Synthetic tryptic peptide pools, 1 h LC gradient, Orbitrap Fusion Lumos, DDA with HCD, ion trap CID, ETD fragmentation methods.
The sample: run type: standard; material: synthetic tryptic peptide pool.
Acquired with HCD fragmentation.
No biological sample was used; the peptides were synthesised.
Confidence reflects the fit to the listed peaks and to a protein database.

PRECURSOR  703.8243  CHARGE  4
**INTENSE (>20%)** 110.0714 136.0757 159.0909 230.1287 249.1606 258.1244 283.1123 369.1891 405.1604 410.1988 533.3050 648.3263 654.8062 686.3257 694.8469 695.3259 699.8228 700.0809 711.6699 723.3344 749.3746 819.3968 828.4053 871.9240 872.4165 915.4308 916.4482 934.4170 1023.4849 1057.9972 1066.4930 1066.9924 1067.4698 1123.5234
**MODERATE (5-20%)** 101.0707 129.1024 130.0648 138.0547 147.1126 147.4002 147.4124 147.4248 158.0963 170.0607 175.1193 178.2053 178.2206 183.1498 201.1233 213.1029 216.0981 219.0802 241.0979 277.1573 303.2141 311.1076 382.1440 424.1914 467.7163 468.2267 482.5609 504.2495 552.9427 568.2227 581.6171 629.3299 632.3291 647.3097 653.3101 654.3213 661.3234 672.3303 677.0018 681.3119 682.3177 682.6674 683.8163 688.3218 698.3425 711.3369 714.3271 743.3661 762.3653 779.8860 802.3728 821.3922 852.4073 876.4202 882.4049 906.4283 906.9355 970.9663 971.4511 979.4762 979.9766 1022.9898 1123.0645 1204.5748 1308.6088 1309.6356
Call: WAM(ox)YLSSQSSPIHSSTVDGNDTERK
Match probability: 99%
Could also be: none close
Modified residues: oxidation on M3 | Monoisotopic mass: 2811.2770 Da | Precursor mass error: -3.2 ppm | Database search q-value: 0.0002 | Order not fixed by the main ion series: W1-A2, S14-V17, T22-E23
What each peak is: imm Q 101.0707, imm H 110.0714, y1-H2O+ 129.1024, imm Y 136.0757, y1+ 147.1126, imm W 159.0909, LS internal 201.1233, SQ internal 216.0981, AM(ox) internal 219.0802, a2+ 230.1287, YL-CO internal 249.1606, b2+ 258.1244, YL internal 277.1573, M(ox)Y-CO internal 283.1123, y2+ 303.2141, M(ox)Y internal 311.1076, AM(ox)Y internal 382.1440, b3+ 405.1604, y7++ 410.1988, M(ox)YL internal 424.1914, y8++ 467.7163, y13+++ 482.5609, y4+ 533.3050, b4+ 568.2227, y16+++ 581.6171, y5+ 648.3263, y18+++ 653.3101, y12++ 654.8062, b5+ 681.3119, y19+++ 682.3177, y20+++ 711.3369, y13-H2O++ 714.3271, y13++ 723.3344, y6+ 762.3653, y14++ 779.8860, y7-NH3+ 802.3728, y7+ 819.3968, y15++ 828.4053, y23+++ 852.4073, y16++ 871.9240, y16++ iso1 872.4165, y17-H2O++ 906.4283, y17-NH3++ 906.9355, y17++ 915.4308, y8+ 934.4170, y18-NH3++ 970.9663, y18++ 979.4762, y18++ iso1 979.9766, y19++ 1022.9898, y20-NH3++ 1057.9972, y20++ 1066.4930, y20++ iso1 1066.9924, y22++ 1204.5748, y12+ 1308.6088